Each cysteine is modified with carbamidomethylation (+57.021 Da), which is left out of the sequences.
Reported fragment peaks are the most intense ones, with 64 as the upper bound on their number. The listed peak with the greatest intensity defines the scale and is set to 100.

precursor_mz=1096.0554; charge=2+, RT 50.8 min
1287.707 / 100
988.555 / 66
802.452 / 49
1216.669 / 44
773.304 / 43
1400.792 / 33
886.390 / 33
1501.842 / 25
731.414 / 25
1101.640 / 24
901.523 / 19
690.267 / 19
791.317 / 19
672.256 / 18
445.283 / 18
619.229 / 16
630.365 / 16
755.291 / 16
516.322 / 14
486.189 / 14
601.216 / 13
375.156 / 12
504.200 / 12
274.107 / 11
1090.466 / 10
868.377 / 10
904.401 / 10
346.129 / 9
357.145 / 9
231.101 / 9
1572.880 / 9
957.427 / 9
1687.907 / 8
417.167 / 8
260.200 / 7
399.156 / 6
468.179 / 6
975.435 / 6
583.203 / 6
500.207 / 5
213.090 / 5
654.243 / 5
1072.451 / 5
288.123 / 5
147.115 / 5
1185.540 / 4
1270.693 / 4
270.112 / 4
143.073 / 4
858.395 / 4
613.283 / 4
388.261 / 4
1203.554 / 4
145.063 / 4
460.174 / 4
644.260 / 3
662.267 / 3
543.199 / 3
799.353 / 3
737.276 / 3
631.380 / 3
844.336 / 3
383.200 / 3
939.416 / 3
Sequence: SGETEDATIADISVATNAGQIK 99%
Chemical formula: C90H151N25O38 | Calculated mass: 2190.0652 Da | Precursor mass error: +14.2 ppm | Intensity explained: 89% | Cleavages seen: 20 of 21 | Source protein: Enolase (eno, A0AAW9JYH5) | Position in protein: 372-393 | Species: Carnobacterium maltaromaticum | Order not fixed by the main ion series: S1-G2
Annotated peaks: b2 at 145.063, y1 at 147.115, internal ET-H2O at 213.090, internal ET at 231.101, y2 at 260.200, internal GET-H2O at 270.112, b3 at 274.107, internal GET at 288.123, internal TED at 346.129, b4-H2O at 357.145, b4 at 375.156, y3 at 388.261, internal GETE at 417.167, y4 at 445.283, b5-H2O at 486.189, b5 at 504.200, y5 at 516.322, b6-H2O at 601.216, b6 at 619.229, y6 at 630.365, a7 at 662.267, b7-H2O at 672.256, b7 at 690.267, y7 at 731.414, b8-H2O at 773.304, b8 at 791.317, y8 at 802.452, b9-H2O at 886.390, y9 at 901.523, b9 at 904.401, b10-H2O at 957.427, b10 at 975.435, y10 at 988.555, b11-H2O at 1072.451, b11 at 1090.466, y11 at 1101.640, b12-H2O at 1185.540, b12 at 1203.554, y12 at 1216.669, y13 at 1287.707, y14 at 1400.792, y15 at 1501.842, y16 at 1572.880, y17 at 1687.907

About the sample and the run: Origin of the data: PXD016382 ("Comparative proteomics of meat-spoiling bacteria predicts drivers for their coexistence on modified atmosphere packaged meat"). Sample conditions: material: bacterial cells; medium: meat simulation medium; time: exponential growth phase. Digestion: trypsin. Peptides were fragmented with HCD and the spectra were recorded on Q Exactive HF-X.